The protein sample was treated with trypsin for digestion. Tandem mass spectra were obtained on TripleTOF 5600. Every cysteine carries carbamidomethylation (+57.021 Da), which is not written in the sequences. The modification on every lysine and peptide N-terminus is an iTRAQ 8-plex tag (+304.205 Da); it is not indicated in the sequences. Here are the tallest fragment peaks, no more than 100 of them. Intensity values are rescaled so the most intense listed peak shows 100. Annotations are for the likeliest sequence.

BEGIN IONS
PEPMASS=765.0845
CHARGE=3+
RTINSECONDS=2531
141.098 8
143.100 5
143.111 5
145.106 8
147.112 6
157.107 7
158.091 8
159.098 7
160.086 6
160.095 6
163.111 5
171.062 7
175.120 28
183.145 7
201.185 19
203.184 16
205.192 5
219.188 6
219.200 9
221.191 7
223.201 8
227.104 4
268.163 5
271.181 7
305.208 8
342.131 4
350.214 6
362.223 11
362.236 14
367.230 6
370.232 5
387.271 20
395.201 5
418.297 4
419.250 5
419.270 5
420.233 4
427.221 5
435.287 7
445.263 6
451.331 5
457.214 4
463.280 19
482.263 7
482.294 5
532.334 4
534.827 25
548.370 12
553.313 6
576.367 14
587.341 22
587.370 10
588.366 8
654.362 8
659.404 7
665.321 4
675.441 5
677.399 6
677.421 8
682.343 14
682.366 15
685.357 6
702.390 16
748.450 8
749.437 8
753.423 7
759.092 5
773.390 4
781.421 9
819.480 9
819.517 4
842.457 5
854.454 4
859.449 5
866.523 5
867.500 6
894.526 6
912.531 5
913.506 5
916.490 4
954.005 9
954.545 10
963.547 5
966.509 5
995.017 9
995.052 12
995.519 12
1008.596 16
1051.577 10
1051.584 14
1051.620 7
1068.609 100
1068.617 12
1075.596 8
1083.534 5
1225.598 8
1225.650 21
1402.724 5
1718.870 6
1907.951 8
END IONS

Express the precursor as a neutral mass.
2292.232 Da, calculated as (m/z − 1.00728) × 3.

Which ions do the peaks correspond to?
y1 +R 175.12
y3 +VL 387.27
y5 +AE 587.34
y6 +D 702.39
y9 +PLR 1068.62
y14++ 773.39
y16++ +TA 859.45
y18++ +TI 966.51
b1 +G 362.24
b2 +T 463.28
b3 +I 576.37
b4 +T 677.42
b5 +A 748.45
b6 +A 819.48
b8 +SG 963.55
b10 +FD 1225.65
b16++ 954.01
y1-H2O 157.11
y1-NH3 158.09
y2-NH3 271.18
y6-NH3 685.36
y8-NH3 954.55
y9-NH3 1051.58
b2-H2O 445.26
b4-H2O 659.40
b17-NH3++ 995.02
b18-NH3++ 1051.58
a2 435.29
a3 548.37
p-H2O+++ 759.09
PLRDA internal 553.31
b17-NH3++ 13C 995.52

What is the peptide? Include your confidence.
1. GTITAASGFDPLRDAEVLR (confidence 0.99)

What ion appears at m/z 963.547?
Peak m/z 963.547 -> b8: the first 8 residues (GTITAASG), charge 1+.

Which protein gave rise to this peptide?
Annexin A11 (Anxa11, P97384), residues 190 to 208.

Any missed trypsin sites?
The peptide has 1, after R13.